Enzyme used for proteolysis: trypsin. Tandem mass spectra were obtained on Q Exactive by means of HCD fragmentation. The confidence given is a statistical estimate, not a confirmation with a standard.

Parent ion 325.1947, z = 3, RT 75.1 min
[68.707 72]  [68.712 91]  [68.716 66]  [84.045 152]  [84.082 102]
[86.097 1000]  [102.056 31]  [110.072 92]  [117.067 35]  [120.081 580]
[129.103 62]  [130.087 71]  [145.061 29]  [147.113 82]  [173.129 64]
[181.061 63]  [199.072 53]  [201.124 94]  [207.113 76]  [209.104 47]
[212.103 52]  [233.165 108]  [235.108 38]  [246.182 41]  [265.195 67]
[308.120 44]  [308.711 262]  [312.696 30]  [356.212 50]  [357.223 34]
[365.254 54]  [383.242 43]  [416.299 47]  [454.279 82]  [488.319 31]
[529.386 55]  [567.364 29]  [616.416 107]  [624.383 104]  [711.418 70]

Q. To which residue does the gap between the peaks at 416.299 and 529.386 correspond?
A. The difference is 113.087, which corresponds to leucine or isoleucine (L/I), residue mass 113.084.

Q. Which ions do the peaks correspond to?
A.
  147.11 y1 +K
  416.30 y3 +RL
  529.39 y4 +L
  265.20 y4 2+
  616.42 y5 +S
  308.71 y5 2+
  365.25 y6 2+ +L
  129.10 y1-H2O
  130.09 y1-NH3
  102.06 a1
  173.13 internal-LS-CO
  201.12 internal-LS
  357.22 internal-SLR
  84.05 E-H2O immonium
  84.08 K-NH3 immonium
  86.10 L/I immonium

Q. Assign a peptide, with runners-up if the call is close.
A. EDLSLRLK
Reliability: 99%
Apparently also in the isolation window: LFSGLAHVK (3+, m/z 324.53): y2 246.18, y3 383.24, y4 454.28, y5 567.36, y6 624.38, y7 711.42